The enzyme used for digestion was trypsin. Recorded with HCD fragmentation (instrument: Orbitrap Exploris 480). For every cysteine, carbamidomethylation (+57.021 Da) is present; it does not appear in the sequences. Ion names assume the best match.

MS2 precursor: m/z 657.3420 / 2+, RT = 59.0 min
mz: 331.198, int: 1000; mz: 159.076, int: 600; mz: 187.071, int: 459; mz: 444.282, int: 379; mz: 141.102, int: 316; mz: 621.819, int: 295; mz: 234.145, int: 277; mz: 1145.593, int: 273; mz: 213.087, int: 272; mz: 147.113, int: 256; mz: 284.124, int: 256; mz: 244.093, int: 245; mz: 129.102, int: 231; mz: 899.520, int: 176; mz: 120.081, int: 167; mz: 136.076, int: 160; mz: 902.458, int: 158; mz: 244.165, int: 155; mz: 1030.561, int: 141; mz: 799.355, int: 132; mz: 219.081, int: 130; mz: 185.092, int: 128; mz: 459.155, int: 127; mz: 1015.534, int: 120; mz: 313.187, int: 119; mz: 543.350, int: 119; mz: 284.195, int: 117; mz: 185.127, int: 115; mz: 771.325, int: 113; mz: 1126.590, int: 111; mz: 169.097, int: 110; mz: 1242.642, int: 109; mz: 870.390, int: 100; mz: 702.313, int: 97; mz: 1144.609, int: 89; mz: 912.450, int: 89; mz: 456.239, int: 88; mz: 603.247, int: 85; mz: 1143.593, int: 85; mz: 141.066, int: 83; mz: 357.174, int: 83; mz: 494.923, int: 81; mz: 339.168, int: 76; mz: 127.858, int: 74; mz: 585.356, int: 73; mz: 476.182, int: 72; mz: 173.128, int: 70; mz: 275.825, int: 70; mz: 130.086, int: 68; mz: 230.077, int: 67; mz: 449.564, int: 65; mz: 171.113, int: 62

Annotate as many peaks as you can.
y1 +K = 147.113, y2 +S = 234.145, y3 +P = 331.198, y4 +L = 444.282, y5 +V = 543.350, y8 +DQL = 899.520, y9 +M = 1030.561, y10 +D = 1145.593, y11 +P = 1242.642, y11++ = 621.819, b2 +AP = 169.097, b3 +D = 284.124, y1-H2O = 129.102, y1-NH3 = 130.086, y3-H2O = 313.187, a2 = 141.102, internal-PS = 185.092, internal-PD = 213.087, internal-DQ = 244.093, internal-DQL = 357.174, internal-PDMD = 459.155

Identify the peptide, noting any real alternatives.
{"APDMDQLVLPSK": "99%"}

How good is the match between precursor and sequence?
m/z calculated: 657.3421. Resulting error: -0.2 ppm.

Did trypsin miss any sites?
No missed cleavages.

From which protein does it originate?
Mitochondrial amidoxime reducing component 2 (MTARC2, Q969Z3), residues 127 to 138.